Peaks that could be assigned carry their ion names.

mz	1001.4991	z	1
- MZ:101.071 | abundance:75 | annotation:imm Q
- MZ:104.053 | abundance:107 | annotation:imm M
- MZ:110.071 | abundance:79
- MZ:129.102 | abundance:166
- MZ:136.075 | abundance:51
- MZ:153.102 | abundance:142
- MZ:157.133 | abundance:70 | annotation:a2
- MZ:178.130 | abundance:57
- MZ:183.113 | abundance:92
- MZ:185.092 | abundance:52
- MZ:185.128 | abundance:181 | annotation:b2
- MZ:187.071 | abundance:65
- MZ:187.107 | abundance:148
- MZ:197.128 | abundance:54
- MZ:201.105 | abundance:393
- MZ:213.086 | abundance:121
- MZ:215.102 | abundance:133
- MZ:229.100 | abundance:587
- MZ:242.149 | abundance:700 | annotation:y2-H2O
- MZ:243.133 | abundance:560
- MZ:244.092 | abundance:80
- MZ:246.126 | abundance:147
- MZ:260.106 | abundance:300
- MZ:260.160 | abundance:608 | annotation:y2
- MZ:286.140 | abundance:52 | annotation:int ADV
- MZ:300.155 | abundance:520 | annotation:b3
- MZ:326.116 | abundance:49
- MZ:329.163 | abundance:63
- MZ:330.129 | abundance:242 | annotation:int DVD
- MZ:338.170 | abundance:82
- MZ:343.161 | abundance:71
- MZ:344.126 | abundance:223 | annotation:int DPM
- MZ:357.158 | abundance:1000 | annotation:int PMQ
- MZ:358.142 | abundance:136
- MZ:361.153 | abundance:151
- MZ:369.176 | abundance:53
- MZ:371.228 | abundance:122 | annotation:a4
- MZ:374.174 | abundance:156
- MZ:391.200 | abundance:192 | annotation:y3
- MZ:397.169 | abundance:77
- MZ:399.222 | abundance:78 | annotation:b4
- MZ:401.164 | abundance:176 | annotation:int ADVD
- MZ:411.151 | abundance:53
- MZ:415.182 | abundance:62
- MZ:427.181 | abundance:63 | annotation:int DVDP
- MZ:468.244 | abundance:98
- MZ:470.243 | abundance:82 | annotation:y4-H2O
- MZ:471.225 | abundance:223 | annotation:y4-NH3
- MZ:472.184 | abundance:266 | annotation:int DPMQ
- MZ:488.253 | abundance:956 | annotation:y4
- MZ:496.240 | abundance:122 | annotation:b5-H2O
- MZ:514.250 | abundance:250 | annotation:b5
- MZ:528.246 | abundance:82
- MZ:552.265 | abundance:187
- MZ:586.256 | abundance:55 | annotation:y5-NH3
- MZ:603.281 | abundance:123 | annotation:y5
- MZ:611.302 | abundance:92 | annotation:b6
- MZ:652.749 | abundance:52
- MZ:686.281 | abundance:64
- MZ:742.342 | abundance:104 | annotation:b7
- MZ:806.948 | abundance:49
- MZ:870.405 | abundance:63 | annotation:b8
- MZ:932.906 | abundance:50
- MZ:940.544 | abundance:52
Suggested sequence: LADVDPMQL (99%)
Elemental formula: C43H72N10O15S | Monoisotopic mass: 1000.4899 Da | Error: +1.9 ppm | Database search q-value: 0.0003 | Protein match: ATPase family AAA domain-containing protein 2 (ATAD2, Q6PL18) | Position in protein: 411-419 | Measured neutral mass: 1000.492 Da

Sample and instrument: The material is from Homo sapiens. The peptides were not produced by a protease digestion step. Analysis was carried out on Orbitrap Fusion Lumos.